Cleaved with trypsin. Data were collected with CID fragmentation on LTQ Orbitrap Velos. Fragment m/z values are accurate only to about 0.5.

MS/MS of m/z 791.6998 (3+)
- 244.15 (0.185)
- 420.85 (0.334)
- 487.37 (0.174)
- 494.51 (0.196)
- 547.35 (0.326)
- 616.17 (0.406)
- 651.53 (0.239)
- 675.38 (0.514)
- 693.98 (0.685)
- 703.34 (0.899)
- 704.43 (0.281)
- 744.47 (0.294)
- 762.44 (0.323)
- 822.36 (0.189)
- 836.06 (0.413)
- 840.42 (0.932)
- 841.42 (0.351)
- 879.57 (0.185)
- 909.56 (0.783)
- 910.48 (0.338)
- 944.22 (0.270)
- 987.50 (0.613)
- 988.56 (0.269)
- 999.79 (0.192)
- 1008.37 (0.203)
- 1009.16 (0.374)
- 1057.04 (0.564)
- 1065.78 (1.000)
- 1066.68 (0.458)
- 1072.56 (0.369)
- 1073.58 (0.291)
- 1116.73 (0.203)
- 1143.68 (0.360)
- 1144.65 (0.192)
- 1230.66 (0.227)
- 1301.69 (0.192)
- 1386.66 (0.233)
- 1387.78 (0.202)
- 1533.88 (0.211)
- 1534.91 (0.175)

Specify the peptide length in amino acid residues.
Residue count: 19.

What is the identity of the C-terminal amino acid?
Lysine, written K.

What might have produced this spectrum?
RNYIQSFYANEFHSEENPK
Certainty: confident, 99%

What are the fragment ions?
y2 (244.15), y7 2+ (420.85), y4 (487.37), y8 2+ (494.51), b4 (547.35), y10 2+ or y5 (616.17), y11 2+ (651.53), b5 (675.38), b11 2+ (693.98), y6 (703.34), y6 M+1 (704.43), b6-H2O (744.47), b6 (762.44), y7-H2O (822.36), b13 2+ (836.06), y7 (840.42), y7 M+1 (841.42), b14 2+ (879.57), b7 (909.56), b7 M+1 (910.48), b15 2+ (944.22), y8 (987.50), y8 M+1 (988.56), b16-H2O 2+ or b16-NH3 2+ (999.79), b16 2+ (1008.37), b17 2+ (1065.78), b8 (1072.56), b8 M+1 (1073.58), y9 (1116.73), b9 (1143.68), b9 M+1 (1144.65), y10 (1230.66), y11 (1301.69), b11 (1386.66), b11 M+1 (1387.78), b12 (1533.88), b12 M+1 (1534.91)

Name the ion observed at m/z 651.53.
m/z 651.53: y11 2+, the last 11 residues (ANEFHSEENPK), charge 2+.